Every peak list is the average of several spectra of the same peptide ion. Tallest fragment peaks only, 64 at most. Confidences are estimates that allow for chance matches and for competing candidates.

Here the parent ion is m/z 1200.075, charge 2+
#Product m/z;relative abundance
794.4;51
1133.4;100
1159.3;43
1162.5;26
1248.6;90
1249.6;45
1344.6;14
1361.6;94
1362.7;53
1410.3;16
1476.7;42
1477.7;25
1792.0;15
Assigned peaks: 794.4: y7, 1133.4: b9-H2O, 1248.6: y12, 1249.6: y12 isotope, 1344.6: y13-NH3, 1361.6: y13, 1362.7: y13 isotope, 1476.7: y14, 1477.7: y14 isotope
Call: KLS(ph)SLQWDIGGNLLSGTC(cam)QNK 30%; or KLSS(ph)LQWDIGGNLLSGTC(cam)QNK 30%
The fragments leave the site open.

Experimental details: Species sampled: Plasmodium falciparum. For these spectra the fragmentation method was CID. Low-resolution MS/MS; allow 0.5 m/z on fragment masses.